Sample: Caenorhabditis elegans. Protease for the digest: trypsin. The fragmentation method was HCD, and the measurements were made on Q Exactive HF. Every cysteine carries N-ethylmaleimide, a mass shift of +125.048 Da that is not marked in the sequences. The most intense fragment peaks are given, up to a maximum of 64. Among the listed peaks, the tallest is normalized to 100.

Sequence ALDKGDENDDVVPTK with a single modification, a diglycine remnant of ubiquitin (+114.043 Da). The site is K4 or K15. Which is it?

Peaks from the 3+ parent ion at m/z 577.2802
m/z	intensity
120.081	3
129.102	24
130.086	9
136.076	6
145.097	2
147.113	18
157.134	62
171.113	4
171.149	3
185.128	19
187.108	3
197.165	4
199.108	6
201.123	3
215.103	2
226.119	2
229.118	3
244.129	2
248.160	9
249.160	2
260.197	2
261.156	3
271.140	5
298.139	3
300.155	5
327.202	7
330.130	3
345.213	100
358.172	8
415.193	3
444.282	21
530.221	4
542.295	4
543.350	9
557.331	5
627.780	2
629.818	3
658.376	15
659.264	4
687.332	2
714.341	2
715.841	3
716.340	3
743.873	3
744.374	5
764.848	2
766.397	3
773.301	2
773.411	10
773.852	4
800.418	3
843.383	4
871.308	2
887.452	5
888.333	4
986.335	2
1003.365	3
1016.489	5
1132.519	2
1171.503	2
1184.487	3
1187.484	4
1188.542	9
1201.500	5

The site turns out to be K4: ALDK[GG]GDENDDVVPTK. y1 at 147.113, y3 at 345.213 and y4 at 444.282 can be matched with the modification on K4, but not with it on K15.

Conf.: 0.99
Interpreted peaks:
129.102	y1-H2O
130.086	y1-NH3
147.113	y1
157.134	a2
171.113	int. PT-CO
185.128	b2
187.108	int. DV-CO
199.108	int. PT
201.123	int. LD-CO
215.103	int. DV
229.118	int. LD
248.160	y2
300.155	b3
327.202	y3-H2O
330.130	int. DDV
345.213	y3
358.172	int. DK[GG]
415.193	int. DK[GG]G
444.282	y4
530.221	int. DK[GG]GD
542.295	b4
543.350	y5
658.376	y6
714.341	b6
715.841	y12^2
716.340	y12^2 isotope
764.848	y13-NH3^2
773.411	y7
843.383	b7
887.452	y8
1016.489	y9
1171.503	y11-NH3
1187.484	b10
1188.542	y11